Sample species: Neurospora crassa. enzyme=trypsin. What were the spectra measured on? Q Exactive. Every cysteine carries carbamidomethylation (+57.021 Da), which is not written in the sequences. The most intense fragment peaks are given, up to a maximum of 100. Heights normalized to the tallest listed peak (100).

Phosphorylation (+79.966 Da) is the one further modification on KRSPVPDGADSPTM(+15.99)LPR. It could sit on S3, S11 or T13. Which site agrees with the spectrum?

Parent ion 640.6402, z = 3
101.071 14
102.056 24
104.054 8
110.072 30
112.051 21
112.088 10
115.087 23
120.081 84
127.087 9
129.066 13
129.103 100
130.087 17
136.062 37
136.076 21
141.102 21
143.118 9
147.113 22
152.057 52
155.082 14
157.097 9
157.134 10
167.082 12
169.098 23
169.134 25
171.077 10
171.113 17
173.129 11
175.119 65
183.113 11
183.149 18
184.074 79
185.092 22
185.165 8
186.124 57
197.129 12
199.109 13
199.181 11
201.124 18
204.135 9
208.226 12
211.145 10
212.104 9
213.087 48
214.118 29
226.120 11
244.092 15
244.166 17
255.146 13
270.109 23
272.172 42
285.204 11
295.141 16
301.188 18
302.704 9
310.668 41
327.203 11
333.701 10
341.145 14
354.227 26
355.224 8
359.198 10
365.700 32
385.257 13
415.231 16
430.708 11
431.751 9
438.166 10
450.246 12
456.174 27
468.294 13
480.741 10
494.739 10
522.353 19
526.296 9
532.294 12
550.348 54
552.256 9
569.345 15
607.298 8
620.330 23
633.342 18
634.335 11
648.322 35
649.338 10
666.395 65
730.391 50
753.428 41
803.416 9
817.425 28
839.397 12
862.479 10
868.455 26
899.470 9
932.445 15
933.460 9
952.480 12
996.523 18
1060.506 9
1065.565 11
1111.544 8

The site is S3, and the peptide is written KRS(+79.97)PVPDGADSPTM(+15.99)LPR. S3 fits b5 at 648.322, y7 at 817.425 and y8 at 932.445; the alternative, S11, fails to. ion(s): y6++ at 365.700, b5 at 648.322 and y6 at 730.391 | fits: S3 | does not fit: T13.

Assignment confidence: 99%
Marked peaks:
mz,ion
175.119,y1
272.172,y2
385.257,y3
532.294,y4
633.342,y5
730.391,y6
365.700,y6++
817.425,y7
932.445,y8
1060.506,y10
285.204,b2
648.322,b5
430.708,b7++
494.739,b9++
552.256,b10++
255.146,y2-NH3
468.294,y4-CH4SO
569.345,y5-CH4SO
666.395,y6-CH4SO
333.701,y6-CH4SO++
753.428,y7-CH4SO
868.455,y8-CH4SO
1111.544,y11-CH4SO
354.227,b3-H3PO4
550.348,b5-H3PO4
620.330,a5
244.092,int(DGA)
270.109,int(PDG)
341.145,int(PDGA)
456.174,int(PDGAD)
104.054,M immonium
112.088,R-NH3 immonium